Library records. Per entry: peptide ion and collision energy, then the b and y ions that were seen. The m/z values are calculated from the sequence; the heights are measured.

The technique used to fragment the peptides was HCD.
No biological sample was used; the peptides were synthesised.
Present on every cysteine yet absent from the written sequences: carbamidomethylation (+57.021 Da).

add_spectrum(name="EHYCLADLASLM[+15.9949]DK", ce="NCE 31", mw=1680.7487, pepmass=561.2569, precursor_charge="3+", mz=[147.113, 262.140, 267.109, 397.210, 409.175, 501.721, 522.259, 546.784, 580.756, 609.291, 680.328, 776.860, 793.412, 908.439, 979.477], int=[737, 375, 239, 244, 324, 13, 190, 20, 30, 999, 762, 17, 97, 132, 93], ion=["y1", "y2", "b2", "y7(2+)", "y3", "b8(2+)", "y4", "y10(2+)", "b10(2+)", "y5", "y6", "y13(2+)", "y7", "y8", "y9"])

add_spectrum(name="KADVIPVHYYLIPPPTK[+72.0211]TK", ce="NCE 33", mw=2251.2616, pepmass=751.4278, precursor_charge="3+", mz=[147.113, 200.139, 248.160, 315.166, 323.692, 372.219, 414.235, 420.745, 430.753, 448.277, 512.285, 527.319, 549.324, 593.816, 646.377, 650.358, 706.900, 723.440, 743.430, 840.483, 860.499, 953.567, 969.559, 1023.562, 1066.651, 1186.625, 1229.714, 1299.710, 1392.777, 1412.794], int=[38, 22, 20, 32, 14, 106, 20, 150, 379, 23, 308, 82, 16, 295, 147, 134, 17, 168, 346, 999, 64, 90, 14, 25, 20, 37, 35, 62, 13, 64], ion=["y1", "b2", "y2", "b3", "y5(2+)", "y6(2+)", "b4", "y7(2+)", "b8(2+)", "y3", "b9(2+)", "b5", "y4", "b10(2+)", "y5", "b11(2+)", "b12(2+)", "b7", "y6", "y7", "b8", "y8", "y16(2+)", "b9", "y9", "b10", "y10", "b11", "y11", "b12"])

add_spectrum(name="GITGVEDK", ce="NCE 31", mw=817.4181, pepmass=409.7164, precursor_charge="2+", mz=[147.113, 171.113, 245.629, 262.140, 272.160, 274.140, 324.664, 391.182, 428.250, 490.251, 547.272, 557.293, 648.320, 672.320, 761.404], int=[154, 355, 12, 265, 55, 4, 92, 145, 2, 120, 355, 2, 999, 15, 1], ion=["y1", "b2", "y4(2+)", "y2", "b3", "y5(2+)", "y6(2+)", "y3", "b5", "y4", "y5", "b6", "y6", "b7", "y7"])

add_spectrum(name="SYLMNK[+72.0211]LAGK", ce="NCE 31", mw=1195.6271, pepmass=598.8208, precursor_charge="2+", mz=[147.113, 204.134, 251.103, 275.171, 364.187, 388.255, 417.231, 473.773, 495.227, 588.372, 609.270, 702.414, 809.386, 833.455, 946.539, 993.507, 1109.602], int=[101, 315, 999, 268, 270, 138, 33, 57, 25, 153, 20, 436, 25, 659, 763, 49, 3], ion=["y1", "y2", "b2", "y3", "b3", "y4", "y7(2+)", "y8(2+)", "b4", "y5", "b5", "y6", "b6", "y7", "y8", "b8", "y9"])

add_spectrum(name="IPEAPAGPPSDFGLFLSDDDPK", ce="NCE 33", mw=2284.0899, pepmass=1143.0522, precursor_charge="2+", mz=[147.113, 211.144, 244.166, 340.187, 359.193, 411.224, 474.219, 508.277, 579.314, 589.246, 636.335, 676.278, 733.388, 776.862, 789.362, 825.388, 853.899, 936.431, 937.944, 973.463, 1032.500, 1049.515, 1086.510, 1106.536, 1179.568, 1236.589, 1253.605, 1349.674, 1368.632, 1455.664, 1496.742, 1552.717, 1649.769, 1706.791, 1777.828, 1874.881], int=[91, 132, 999, 175, 40, 227, 70, 27, 64, 43, 84, 149, 8, 18, 75, 249, 52, 121, 175, 63, 29, 36, 72, 98, 12, 40, 127, 23, 36, 44, 15, 151, 142, 100, 37, 81], ion=["y1", "b2", "y2", "b3", "y3", "b4", "y4", "b5", "b6", "y5", "b7", "y6", "b8", "y14(2+)", "y7", "y15(2+)", "y16(2+)", "y8", "y18(2+)", "y19(2+)", "b11", "y9", "y21(2+)", "y10", "b12", "b13", "y11", "b14", "y12", "y13", "b15", "y14", "y15", "y16", "y17", "y18"])

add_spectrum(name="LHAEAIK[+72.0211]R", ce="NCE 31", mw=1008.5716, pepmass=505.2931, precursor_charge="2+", mz=[175.119, 226.119, 251.150, 322.187, 375.235, 448.751, 451.230, 488.319, 522.267, 559.356, 635.351, 688.399, 759.436, 835.467, 896.495], int=[141, 42, 751, 129, 36, 646, 43, 34, 32, 139, 11, 226, 999, 3, 30], ion=["y1", "b4(2+)", "b2", "b3", "y2", "y7(2+)", "b4", "y3", "b5", "y4", "b6", "y5", "y6", "b7", "y7"])

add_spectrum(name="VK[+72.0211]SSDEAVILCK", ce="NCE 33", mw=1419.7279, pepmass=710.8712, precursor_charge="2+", mz=[147.113, 300.192, 387.224, 416.733, 718.325, 789.362, 888.431], int=[203, 999, 229, 31, 20, 168, 113], ion=["y1", "b2", "b3", "y7(2+)", "b6", "b7", "b8"])